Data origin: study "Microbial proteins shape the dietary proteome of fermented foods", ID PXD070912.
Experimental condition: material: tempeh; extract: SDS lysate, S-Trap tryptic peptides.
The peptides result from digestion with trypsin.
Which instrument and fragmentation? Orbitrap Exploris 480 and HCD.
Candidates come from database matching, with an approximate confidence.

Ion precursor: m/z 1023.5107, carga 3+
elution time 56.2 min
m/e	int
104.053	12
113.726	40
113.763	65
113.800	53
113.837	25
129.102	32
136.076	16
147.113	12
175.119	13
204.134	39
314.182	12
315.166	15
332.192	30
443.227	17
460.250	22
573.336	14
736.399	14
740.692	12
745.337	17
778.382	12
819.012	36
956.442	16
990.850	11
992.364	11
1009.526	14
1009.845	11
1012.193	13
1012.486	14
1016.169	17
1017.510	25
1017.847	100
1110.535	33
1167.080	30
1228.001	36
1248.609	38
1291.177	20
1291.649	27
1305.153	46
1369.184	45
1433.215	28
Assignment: C(triox)TLNRNALRRPSYTNGPQEIYIQQGK
Estimated confidence: very low
Measured neutral mass: 3067.510 Da
Marked peaks: [(147.113, "y1"), (204.134, "y2"), (332.192, "y3"), (460.250, "y4"), (573.336, "y5"), (736.399, "y6"), (1110.535, "b19^2"), (1167.080, "b20^2"), (1248.609, "b21^2"), (1305.153, "b22^2"), (1369.184, "b23^2"), (1433.215, "b24^2"), (129.102, "y1-18"), (314.182, "y3-18"), (315.166, "y3-17"), (443.227, "y4-17"), (1017.510, "parent-18^3"), (1017.847, "parent-17^3"), (136.076, "imm(Y)")]